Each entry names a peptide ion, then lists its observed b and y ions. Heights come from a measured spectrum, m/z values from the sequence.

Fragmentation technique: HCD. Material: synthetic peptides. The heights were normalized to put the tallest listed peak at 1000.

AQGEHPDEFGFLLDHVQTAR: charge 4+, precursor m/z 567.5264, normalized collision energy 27
175.119 ... 12 [y_1] / 200.103 ... 161 [b_2] / 356.198 ... 49 [y_6²⁺] / 413.712 ... 37 [y_7²⁺] / 470.254 ... 86 [y_8²⁺] / 475.262 ... 49 [y_4]
523.226 ... 25 [b_5] / 526.796 ... 123 [y_9²⁺] / 574.331 ... 37 [y_5] / 582.293 ... 99 [y_15³⁺] / 600.330 ... 49 [y_10²⁺] / 627.980 ... 111 [y_16³⁺]
628.841 ... 173 [y_11²⁺] / 690.001 ... 1000 [y_18³⁺] / 702.375 ... 49 [y_12²⁺] / 711.390 ... 37 [y_6] / 721.341 ... 25 [b_13²⁺] / 732.687 ... 62 [y_19³⁺]
766.896 ... 37 [y_13²⁺] / 824.410 ... 25 [y_14²⁺] / 826.417 ... 49 [y_7] / 864.348 ... 25 [b_8] / 872.936 ... 247 [y_15²⁺] / 939.501 ... 25 [y_8]
1068.438 ... 12 [b_10]

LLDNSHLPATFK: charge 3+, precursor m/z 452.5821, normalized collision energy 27
147.113 ... 130 [y_1] / 227.175 ... 130 [b_2] / 282.163 ... 60 [y_5²⁺] / 294.181 ... 120 [y_2] / 340.672 ... 40 [b_6²⁺] / 342.202 ... 20 [b_3]
395.229 ... 70 [y_3] / 397.214 ... 10 [b_7²⁺] / 407.235 ... 70 [y_7²⁺] / 450.751 ... 80 [y_8²⁺] / 466.266 ... 30 [y_4] / 507.772 ... 170 [y_9²⁺]
563.319 ... 510 [y_5] / 565.285 ... 1000 [y_10²⁺] / 621.828 ... 750 [y_11²⁺] / 676.403 ... 150 [y_6] / 680.336 ... 170 [b_6] / 793.420 ... 10 [b_7]
813.462 ... 60 [y_7] / 900.494 ... 30 [y_8]

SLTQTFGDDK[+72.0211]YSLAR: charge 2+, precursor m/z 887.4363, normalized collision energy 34
175.119 ... 1000 [y_1] / 201.123 ... 451 [b_2] / 246.156 ... 128 [y_2] / 302.171 ... 144 [b_3] / 359.240 ... 69 [y_3] / 446.272 ... 291 [y_4]
609.336 ... 176 [y_5] / 809.452 ... 285 [y_6] / 924.479 ... 259 [y_7] / 1039.505 ... 80 [y_8] / 1096.527 ... 635 [y_9] / 1243.595 ... 708 [y_10]
1344.643 ... 659 [y_11]

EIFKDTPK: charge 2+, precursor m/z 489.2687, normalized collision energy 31
147.113 ... 130 [y_1] / 243.134 ... 170 [b_2] / 244.166 ... 360 [y_2] / 294.671 ... 30 [y_5²⁺] / 345.213 ... 250 [y_3] / 368.205 ... 310 [y_6²⁺]
416.216 ... 10 [b_7²⁺] / 424.747 ... 120 [y_7²⁺] / 460.240 ... 240 [y_4] / 588.335 ... 340 [y_5] / 633.324 ... 70 [b_5] / 734.372 ... 70 [b_6]
735.404 ... 1000 [y_6] / 831.425 ... 20 [b_7] / 848.488 ... 30 [y_7]

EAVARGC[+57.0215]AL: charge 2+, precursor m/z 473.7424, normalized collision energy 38
132.102 ... 500 [y_1] / 201.087 ... 300 [b_2] / 203.139 ... 210 [y_2] / 300.155 ... 20 [b_3] / 363.170 ... 30 [y_3] / 408.195 ... 20 [b_8²⁺]
527.294 ... 30 [b_5] / 576.292 ... 180 [y_5] / 584.315 ... 40 [b_6] / 647.329 ... 1000 [y_6] / 744.346 ... 90 [b_7] / 746.398 ... 780 [y_7]
815.383 ... 50 [b_8] / 817.435 ... 160 [y_8]

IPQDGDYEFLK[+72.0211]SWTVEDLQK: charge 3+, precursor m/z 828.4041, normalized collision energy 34
147.113 ... 1000 [y_1] / 211.144 ... 417 [b_2] / 275.171 ... 123 [y_2] / 339.203 ... 246 [b_3] / 388.255 ... 131 [y_3] / 454.230 ... 176 [b_4]
503.282 ... 172 [y_4] / 626.278 ... 178 [b_6] / 632.325 ... 278 [y_5] / 731.393 ... 373 [y_6] / 832.441 ... 794 [y_7] / 918.384 ... 569 [b_8]
1018.520 ... 314 [y_8] / 1048.478 ... 691 [b_17²⁺] / 1065.452 ... 449 [b_9] / 1105.552 ... 794 [y_9] / 1178.536 ... 425 [b_10] / 1305.668 ... 234 [y_10]

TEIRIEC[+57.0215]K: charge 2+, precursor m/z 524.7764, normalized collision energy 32
147.113 ... 300 [y_1] / 231.098 ... 470 [b_2] / 307.143 ... 630 [y_2] / 409.731 ... 730 [y_6²⁺] / 474.253 ... 80 [y_7²⁺] / 500.283 ... 190 [b_4]
549.270 ... 80 [y_4] / 613.367 ... 60 [b_5] / 705.371 ... 210 [y_5] / 742.409 ... 1000 [b_6] / 818.455 ... 520 [y_6] / 902.440 ... 310 [b_7]
947.498 ... 120 [y_7]

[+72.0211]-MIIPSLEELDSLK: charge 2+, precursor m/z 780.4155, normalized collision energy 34
147.113 ... 65 [y_1] / 204.069 ... 146 [b_1] / 317.153 ... 739 [b_2] / 347.229 ... 118 [y_3] / 462.256 ... 58 [y_4] / 565.801 ... 102 [y_10²⁺]
575.340 ... 102 [y_5] / 704.383 ... 96 [y_6] / 833.425 ... 105 [y_7] / 946.509 ... 79 [y_8] / 1033.541 ... 205 [y_9] / 1130.594 ... 1000 [y_10]
1243.678 ... 70 [y_11]

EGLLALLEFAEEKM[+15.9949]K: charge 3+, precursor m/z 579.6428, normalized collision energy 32
147.113 ... 40 [y_1] / 187.071 ... 120 [b_2] / 294.148 ... 60 [y_2] / 300.155 ... 90 [b_3] / 376.186 ... 10 [y_6²⁺] / 422.243 ... 70 [y_3]
449.721 ... 100 [y_7²⁺] / 484.277 ... 10 [b_5] / 514.242 ... 180 [y_8²⁺] / 551.286 ... 80 [y_4] / 570.784 ... 490 [y_9²⁺] / 597.361 ... 20 [b_6]
627.326 ... 600 [y_10²⁺] / 662.844 ... 1000 [y_11²⁺] / 680.328 ... 120 [y_5] / 719.387 ... 360 [y_12²⁺] / 751.365 ... 220 [y_6] / 775.929 ... 40 [y_13²⁺]
804.439 ... 30 [y_14²⁺] / 898.434 ... 300 [y_7] / 1027.476 ... 280 [y_8] / 1140.561 ... 120 [y_9] / 1253.645 ... 20 [y_10]

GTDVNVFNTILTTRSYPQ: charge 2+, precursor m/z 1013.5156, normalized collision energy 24
147.076 ... 50 [y_1] / 244.129 ... 1000 [y_2] / 274.103 ... 40 [b_3] / 373.172 ... 50 [b_4] / 407.193 ... 70 [y_3] / 487.215 ... 40 [b_5]
494.225 ... 20 [y_4] / 586.283 ... 150 [b_6] / 650.326 ... 90 [y_5] / 733.352 ... 60 [b_7] / 751.373 ... 110 [y_6] / 810.423 ... 10 [b_15²⁺]
827.433 ... 20 [y_14²⁺] / 847.394 ... 40 [b_8] / 852.421 ... 230 [y_7] / 891.955 ... 60 [b_16²⁺] / 940.481 ... 40 [b_17²⁺] / 948.442 ... 40 [b_9]
965.505 ... 310 [y_8] / 985.005 ... 10 [y_17²⁺] / 1061.526 ... 70 [b_10] / 1078.589 ... 120 [y_9] / 1174.610 ... 50 [b_11] / 1179.637 ... 100 [y_10]
1275.658 ... 30 [b_12] / 1293.680 ... 170 [y_11] / 1376.706 ... 10 [b_13] / 1440.748 ... 360 [y_12] / 1532.807 ... 40 [b_14] / 1539.817 ... 70 [y_13]
1619.839 ... 30 [b_15] / 1653.859 ... 70 [y_14] / 1782.902 ... 410 [b_16]

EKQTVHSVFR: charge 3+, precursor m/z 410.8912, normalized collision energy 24
175.119 ... 107 [y_1] / 322.187 ... 107 [y_2] / 323.177 ... 643 [y_5²⁺] / 362.193 ... 143 [b_6²⁺] / 372.711 ... 107 [y_6²⁺] / 421.256 ... 179 [y_3]
423.235 ... 464 [y_7²⁺] / 487.264 ... 428 [y_8²⁺] / 508.288 ... 1000 [y_4] / 551.312 ... 71 [y_9²⁺] / 645.347 ... 286 [y_5] / 744.415 ... 71 [y_6]

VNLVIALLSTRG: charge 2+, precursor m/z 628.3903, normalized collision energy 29
214.119 ... 550 [b_2] / 232.140 ... 20 [y_2] / 327.203 ... 730 [b_3] / 333.188 ... 60 [y_3] / 420.220 ... 220 [y_4] / 426.271 ... 270 [b_4]
533.304 ... 250 [y_5] / 539.355 ... 50 [b_5] / 610.392 ... 70 [b_6] / 646.388 ... 240 [y_6] / 717.425 ... 600 [y_7] / 723.476 ... 30 [b_7]
830.509 ... 1000 [y_8] / 929.578 ... 380 [y_9] / 1042.662 ... 190 [y_10] / 1156.705 ... 30 [y_11]

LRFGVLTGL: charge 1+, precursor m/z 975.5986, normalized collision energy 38
132.102 ... 20 [y_1] / 189.123 ... 40 [y_2] / 270.192 ... 200 [b_2] / 290.171 ... 70 [y_3] / 403.255 ... 20 [y_4] / 417.261 ... 80 [b_3]
474.282 ... 50 [b_4] / 573.351 ... 60 [b_5] / 686.435 ... 50 [b_6] / 787.482 ... 20 [b_7] / 844.504 ... 60 [b_8] / 862.515 ... 1000 [y_8]

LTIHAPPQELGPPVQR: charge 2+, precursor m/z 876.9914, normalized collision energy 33
175.119 ... 39 [y_1] / 215.139 ... 52 [b_2] / 402.246 ... 6 [y_3] / 465.282 ... 154 [b_4] / 499.299 ... 6 [y_4] / 536.319 ... 198 [b_5]
560.809 ... 15 [y_10²⁺] / 579.319 ... 11 [b_11²⁺] / 596.352 ... 30 [y_5] / 609.336 ... 238 [y_11²⁺] / 653.373 ... 45 [y_6] / 713.383 ... 31 [y_13²⁺]
766.457 ... 44 [y_7] / 895.500 ... 24 [y_8] / 1023.558 ... 20 [y_9] / 1100.610 ... 7 [b_10] / 1120.611 ... 101 [y_10] / 1157.631 ... 14 [b_11]
1217.664 ... 1000 [y_11] / 1288.701 ... 229 [y_12] / 1425.760 ... 28 [y_13]